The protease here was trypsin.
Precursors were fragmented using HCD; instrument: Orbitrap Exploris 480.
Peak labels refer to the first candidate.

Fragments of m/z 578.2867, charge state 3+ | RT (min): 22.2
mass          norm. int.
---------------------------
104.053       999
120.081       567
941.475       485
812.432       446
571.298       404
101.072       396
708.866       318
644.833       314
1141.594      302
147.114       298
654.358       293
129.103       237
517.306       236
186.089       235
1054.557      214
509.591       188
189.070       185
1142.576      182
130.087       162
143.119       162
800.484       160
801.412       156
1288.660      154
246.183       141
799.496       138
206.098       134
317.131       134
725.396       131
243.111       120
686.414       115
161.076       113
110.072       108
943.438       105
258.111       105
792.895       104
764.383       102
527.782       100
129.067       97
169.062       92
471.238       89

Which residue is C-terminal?
That is lysine (K).

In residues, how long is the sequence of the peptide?
Peptide length = 17 residues.

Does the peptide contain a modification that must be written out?
Nope.

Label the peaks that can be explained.
- 104.053: imm. M
- 120.081: imm. F
- 941.475: y9
- 812.432: y8
- 571.298: y11++
- 101.072: imm. Q
- 708.866: y14++
- 644.833: y12++
- 1141.594: y11
- 147.114: y1
- 654.358: y6
- 129.103: y1-H2O
- 517.306: y5
- 186.089: internal GQ
- 1054.557: y10
- 189.070: b2
- 130.087: y1-NH3
- 801.412: y16++
- 1288.660: y12
- 246.183: y2
- 317.131: b3
- 725.396: y7
- 243.111: internal GQG
- 161.076: a2
- 110.072: imm. H
- 792.895: y16-NH3++
- 764.383: y15-NH3++
- 527.782: y10++
- 129.067: internal GA
- 471.238: y9++

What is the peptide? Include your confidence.
MGQGAFSLESAHGDVVK
Certainty: 99%

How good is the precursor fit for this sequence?
Taking 578.2823 as the calculated m/z, the error equals +7.6 ppm.

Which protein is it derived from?
Uncharacterized protein (C3Y92_02595, A0A4P6HHE6, Solidesulfovibrio carbinolicus), residues 405 to 421.